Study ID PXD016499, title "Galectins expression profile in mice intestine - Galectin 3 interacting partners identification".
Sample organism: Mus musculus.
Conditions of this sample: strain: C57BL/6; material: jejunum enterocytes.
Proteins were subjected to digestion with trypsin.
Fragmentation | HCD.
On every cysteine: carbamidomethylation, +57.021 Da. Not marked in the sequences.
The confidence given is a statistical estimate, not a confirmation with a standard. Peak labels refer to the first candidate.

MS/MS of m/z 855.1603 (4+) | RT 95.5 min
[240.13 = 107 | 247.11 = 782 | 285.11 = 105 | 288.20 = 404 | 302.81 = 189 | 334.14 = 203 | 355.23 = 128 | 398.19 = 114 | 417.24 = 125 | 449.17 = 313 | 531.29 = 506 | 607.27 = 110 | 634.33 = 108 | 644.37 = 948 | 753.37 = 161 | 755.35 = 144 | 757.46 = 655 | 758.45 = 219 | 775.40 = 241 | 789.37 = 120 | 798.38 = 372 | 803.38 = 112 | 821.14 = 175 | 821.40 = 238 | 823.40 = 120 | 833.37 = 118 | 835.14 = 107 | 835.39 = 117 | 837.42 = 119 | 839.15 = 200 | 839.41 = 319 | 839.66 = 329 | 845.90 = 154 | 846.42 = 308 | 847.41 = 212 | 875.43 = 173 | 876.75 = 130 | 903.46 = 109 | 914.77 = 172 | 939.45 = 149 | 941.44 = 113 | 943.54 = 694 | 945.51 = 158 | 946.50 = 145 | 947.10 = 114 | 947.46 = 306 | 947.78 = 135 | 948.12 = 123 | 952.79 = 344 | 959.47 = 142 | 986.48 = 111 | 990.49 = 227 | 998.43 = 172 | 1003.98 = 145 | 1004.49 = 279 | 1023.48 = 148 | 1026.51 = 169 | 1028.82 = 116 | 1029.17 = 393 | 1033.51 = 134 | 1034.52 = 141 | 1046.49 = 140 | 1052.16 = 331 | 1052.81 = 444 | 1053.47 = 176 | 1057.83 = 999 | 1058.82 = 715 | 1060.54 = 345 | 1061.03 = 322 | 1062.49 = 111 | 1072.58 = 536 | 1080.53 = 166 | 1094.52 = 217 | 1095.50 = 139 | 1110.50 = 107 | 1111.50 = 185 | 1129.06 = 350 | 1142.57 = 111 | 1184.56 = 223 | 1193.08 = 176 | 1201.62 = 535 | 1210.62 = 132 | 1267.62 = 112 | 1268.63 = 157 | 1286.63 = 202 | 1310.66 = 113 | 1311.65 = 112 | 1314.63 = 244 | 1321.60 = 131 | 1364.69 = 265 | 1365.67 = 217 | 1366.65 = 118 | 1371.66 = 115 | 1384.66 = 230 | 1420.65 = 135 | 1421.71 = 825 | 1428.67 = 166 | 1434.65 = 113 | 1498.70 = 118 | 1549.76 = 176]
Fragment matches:
y2 +IR: 288.20
y3 +E: 417.24
y4 +N: 531.29
y5 +L: 644.37
y6 +L: 757.46
y7 +W: 943.54
y8 +E: 1072.58
y9 +E: 1201.62
y10 +Y: 1364.69
y11 +G: 1421.71
y12++ +K: 775.40
y14++ +AE: 875.43
y15++ +Q: 939.45
y16++ +E: 1003.98
y17++ +L: 1060.54
y18++ +H: 1129.06
y19++ +Q: 1193.08
y21++ +GW: 1314.63
y21+++: 876.75
y22++ +N: 1371.66
y22+++: 914.77
y23++ +N: 1428.67
y23+++: 952.79
y24+++ +I: 990.49
y25+++ +D: 1028.82
y26+++ +S: 1057.83
b2 +M[+15.9949]V: 247.11
b3 +S: 334.14
b4 +D: 449.17
y19-NH3++: 1184.56
precursor-CH4SO++++: 839.15
precursor-CH4SO++++ 13C: 839.41
precursor-CH4SO++++ 13C2: 839.66
y16++ 13C: 1004.49
Ranked matches:
1. M[+15.9949]VSDINNGWQHLEQAEKGYEEWLLNEIR, probability 99%
Calculated monoisotopic mass: 3416.6096 Da; Intensity explained: 52%; Backbone bonds with an ion: 23 of 27; From protein: Alpha-actinin-4 (Actn4, P57780); Measured neutral mass: 3416.612 Da; Order not shown by the fragments: M1-V2, G8-W9, A15-E16, I27-R28